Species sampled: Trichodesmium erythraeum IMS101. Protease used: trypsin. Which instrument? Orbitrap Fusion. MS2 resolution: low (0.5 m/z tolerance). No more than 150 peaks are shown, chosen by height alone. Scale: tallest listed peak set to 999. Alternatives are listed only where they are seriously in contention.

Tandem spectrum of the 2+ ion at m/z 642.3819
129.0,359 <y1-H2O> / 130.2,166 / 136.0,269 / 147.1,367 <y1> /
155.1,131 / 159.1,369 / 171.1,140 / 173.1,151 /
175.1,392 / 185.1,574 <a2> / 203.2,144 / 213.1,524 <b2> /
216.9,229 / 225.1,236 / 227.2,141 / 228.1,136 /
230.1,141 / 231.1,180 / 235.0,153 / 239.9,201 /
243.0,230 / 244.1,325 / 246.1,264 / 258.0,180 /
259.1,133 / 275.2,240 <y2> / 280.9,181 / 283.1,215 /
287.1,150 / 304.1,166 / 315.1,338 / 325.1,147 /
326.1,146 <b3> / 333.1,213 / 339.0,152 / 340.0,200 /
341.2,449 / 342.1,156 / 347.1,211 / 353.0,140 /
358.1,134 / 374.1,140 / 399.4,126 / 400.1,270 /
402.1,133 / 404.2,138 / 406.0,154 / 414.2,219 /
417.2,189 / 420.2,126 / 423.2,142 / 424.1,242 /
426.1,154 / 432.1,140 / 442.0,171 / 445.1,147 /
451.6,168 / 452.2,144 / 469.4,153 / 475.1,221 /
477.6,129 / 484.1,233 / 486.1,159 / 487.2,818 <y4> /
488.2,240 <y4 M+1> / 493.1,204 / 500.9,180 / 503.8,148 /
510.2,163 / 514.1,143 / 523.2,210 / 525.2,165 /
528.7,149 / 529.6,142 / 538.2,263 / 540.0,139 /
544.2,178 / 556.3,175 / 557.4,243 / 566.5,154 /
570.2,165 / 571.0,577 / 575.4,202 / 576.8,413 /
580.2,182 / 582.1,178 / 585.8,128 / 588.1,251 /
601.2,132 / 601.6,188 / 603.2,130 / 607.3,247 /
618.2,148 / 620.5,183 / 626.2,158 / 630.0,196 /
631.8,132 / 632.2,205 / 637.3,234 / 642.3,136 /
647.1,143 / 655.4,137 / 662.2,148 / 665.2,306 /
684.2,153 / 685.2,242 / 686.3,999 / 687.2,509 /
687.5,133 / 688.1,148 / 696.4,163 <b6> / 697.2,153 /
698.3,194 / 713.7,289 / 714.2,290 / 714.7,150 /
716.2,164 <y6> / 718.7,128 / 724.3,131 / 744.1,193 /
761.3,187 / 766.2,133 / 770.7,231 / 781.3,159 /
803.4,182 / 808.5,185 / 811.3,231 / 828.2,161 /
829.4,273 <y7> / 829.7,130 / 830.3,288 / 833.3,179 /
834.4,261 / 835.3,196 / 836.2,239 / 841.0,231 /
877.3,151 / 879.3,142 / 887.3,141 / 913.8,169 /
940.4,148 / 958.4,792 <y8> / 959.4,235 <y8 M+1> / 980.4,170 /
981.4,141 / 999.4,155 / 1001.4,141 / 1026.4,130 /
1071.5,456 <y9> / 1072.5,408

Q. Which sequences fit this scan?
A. VLIELQTPDKK
Confidence: high, 99%
Close rivals: n/a